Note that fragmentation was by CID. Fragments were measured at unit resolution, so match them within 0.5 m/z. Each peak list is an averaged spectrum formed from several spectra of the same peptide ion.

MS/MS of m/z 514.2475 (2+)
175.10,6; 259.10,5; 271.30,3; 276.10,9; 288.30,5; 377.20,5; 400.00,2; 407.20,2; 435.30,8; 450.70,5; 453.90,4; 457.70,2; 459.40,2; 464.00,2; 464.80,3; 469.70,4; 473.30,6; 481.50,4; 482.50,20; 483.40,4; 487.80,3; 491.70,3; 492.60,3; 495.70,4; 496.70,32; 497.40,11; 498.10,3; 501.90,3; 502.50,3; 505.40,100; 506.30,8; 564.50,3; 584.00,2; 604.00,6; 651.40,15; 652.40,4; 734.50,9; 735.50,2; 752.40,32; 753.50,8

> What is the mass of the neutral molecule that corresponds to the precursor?
1026.480 Da; that is (m/z − 1.00728) times 2.

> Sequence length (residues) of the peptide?
8 amino acid residues.

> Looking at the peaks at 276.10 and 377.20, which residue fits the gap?
Between the peaks lies a gap of 101.10, matching threonine (T), for which the residue mass is 101.05.

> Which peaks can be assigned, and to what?
y1+ at 175.10 | y2+ at 288.30 | y3+ at 435.30 | y5+ at 651.40 | y6+ at 752.40 | b2+ at 276.10 | b3+ at 377.20 | y2-NH3+ at 271.30 | y6-H2O+ at 734.50 | b2-NH3+ at 259.10 | parent-H2O++ at 505.40 | y5+ isotope at 652.40 | y6-H2O+ isotope at 735.50 | y6+ isotope at 753.50

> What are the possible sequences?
{"M[Oxidation]QTSEFIR": "99%"}

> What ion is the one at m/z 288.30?
That's y2+ at m/z 288.30, in other words the last 2 residues (IR), charge 1+.

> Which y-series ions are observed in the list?
y1, y2, y3, y5 and y6.